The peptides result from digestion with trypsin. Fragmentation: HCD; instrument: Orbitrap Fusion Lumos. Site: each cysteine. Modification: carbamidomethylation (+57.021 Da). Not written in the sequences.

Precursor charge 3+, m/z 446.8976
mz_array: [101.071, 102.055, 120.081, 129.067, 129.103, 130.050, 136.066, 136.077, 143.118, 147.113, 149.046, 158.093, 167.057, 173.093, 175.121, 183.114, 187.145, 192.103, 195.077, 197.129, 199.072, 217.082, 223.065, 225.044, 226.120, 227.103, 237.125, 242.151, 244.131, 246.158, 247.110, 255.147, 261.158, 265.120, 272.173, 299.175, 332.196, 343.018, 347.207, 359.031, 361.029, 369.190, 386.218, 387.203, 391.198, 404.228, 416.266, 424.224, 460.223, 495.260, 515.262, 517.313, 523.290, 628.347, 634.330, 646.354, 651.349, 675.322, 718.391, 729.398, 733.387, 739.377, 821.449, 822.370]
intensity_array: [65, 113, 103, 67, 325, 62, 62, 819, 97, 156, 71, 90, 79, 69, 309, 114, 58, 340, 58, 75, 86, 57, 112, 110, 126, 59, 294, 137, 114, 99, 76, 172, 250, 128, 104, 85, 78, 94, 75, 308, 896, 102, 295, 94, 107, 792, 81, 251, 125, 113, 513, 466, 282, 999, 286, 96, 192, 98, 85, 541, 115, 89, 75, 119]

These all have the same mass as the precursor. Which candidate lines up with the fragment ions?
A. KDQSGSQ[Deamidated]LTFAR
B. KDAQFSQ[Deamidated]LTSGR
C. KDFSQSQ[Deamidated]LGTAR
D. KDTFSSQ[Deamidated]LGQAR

KDFSQSQ[Deamidated]LGTAR, choice C.

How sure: 0.98
Labelled peaks:
  628.347 y6-H2O
  404.228 y4
  517.313 y5
  175.121 y1
  386.218 y4-H2O
  226.120 b2-H2O
  460.223 b4-H2O
  822.370 b7
  733.387 y7
  244.131 b2
  391.198 b3
  120.081 imm F
  246.158 y2
  675.322 b6-H2O
  646.354 y6
  387.203 y4-NH3
  158.093 y1-NH3
  347.207 y3
  101.071 imm Q
  227.103 b2-NH3